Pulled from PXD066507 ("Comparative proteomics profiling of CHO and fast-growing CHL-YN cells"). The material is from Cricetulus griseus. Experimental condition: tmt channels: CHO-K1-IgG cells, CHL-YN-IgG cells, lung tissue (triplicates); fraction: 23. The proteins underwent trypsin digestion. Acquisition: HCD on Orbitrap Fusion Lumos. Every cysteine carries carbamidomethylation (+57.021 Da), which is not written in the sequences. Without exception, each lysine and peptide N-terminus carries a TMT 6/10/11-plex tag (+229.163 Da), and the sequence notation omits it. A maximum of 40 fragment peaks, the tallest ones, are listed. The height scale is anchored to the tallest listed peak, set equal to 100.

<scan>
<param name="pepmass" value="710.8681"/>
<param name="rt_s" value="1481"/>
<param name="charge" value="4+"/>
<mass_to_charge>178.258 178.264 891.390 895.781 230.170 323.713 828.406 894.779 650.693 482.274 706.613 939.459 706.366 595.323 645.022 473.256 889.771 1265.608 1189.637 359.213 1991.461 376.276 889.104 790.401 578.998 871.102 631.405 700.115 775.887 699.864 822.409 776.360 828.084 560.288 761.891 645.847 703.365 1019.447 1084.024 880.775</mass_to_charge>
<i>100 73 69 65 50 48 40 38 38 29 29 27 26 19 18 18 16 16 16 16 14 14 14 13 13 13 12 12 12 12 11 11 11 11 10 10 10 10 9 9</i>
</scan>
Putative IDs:
- ENSSEDQSSKTPESTENRK	99%
Modifications: only the fixed ones
Chemical formula: C107[13C]12H197N30[15N]3O46
Calculated mass: 2839.4404 Da
Precursor error: +1.0 ppm
Explained intensity: 48%
Cleavages seen: 12 of 18
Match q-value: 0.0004
Residues whose order the peaks leave open: S4-E5, S9-K10, P12-E13, S14-E16, N17-R18
Identified fragments: 376.276 y1, 323.713 y3++, 482.274 y6++, 1189.637 y8, 595.323 y8++, 645.847 y9++, 578.998 y11+++, 650.693 y13+++, 828.084 y18+++, 359.213 b1, 473.256 b2, 560.288 b3, 776.360 b5, 891.390 b6, 1019.447 b7, 775.887 b10++, 939.459 b13++, 706.366 precursor-H2O++++, 706.613 precursor-NH3++++, 230.170 tag ion